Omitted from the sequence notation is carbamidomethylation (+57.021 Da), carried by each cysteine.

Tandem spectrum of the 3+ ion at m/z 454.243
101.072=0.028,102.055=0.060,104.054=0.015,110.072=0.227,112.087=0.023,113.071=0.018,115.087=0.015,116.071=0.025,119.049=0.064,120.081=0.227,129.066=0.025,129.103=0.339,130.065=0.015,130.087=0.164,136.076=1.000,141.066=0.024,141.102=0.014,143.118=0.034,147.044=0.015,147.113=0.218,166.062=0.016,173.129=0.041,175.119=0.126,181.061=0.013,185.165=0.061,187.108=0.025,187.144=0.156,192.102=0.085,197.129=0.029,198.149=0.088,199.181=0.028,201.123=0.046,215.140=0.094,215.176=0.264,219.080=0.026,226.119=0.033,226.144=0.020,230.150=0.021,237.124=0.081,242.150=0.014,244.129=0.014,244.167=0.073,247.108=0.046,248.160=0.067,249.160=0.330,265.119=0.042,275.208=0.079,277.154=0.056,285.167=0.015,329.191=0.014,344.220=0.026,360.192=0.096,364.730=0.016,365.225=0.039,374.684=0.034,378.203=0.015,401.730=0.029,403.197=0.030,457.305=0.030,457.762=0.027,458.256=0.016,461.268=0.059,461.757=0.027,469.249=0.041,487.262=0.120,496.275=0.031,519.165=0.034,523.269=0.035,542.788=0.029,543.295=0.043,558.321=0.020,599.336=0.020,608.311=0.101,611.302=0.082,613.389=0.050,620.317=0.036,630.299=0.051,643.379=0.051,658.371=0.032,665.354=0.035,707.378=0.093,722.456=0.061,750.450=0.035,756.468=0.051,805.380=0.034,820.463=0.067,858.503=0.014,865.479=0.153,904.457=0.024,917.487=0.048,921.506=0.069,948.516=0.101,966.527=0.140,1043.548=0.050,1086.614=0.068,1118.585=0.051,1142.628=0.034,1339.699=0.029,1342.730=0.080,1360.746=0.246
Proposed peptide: YLYTLVM(ox)ADKK - 99%
Elemental formula: C63H101N13O18S | Share of listed intensity explained: 39% | Backbone bonds with an ion: 9 of 10 | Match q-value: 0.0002 | Source protein: Large ribosomal subunit protein eL38 (Tb10.70.4155, Q38BR9) | Protein positions: 41-51 | Observed mass: 1359.707 Da | Residues the ladder does not order: A8-D9
Fragment ions: imm. M 104.054, y1-18 129.103, y1-17 130.087, imm. Y 136.076, y1 147.113, y3-17^2 187.108, a2 249.160, y2 275.208, b2 277.154, internal LYT-18 360.192, internal LYT 378.203, y7-18^2 401.730, y4 461.268, y9^2 542.788, y10^2 599.336, y5 608.311, y6-64 643.379, y6 707.378, y7 820.463, y8 921.506

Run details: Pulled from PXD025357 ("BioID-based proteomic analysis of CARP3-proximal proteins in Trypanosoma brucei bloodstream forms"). Sample from Trypanosoma brucei. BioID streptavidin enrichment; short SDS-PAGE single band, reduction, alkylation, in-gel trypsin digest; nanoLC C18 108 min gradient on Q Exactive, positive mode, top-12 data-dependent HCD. The sample: material: cells; time: bloodstream form. The digestion used trypsin. Instrument: Q Exactive. Where isotope peaks gave a fragment's charge, it was converted to its singly charged m/z.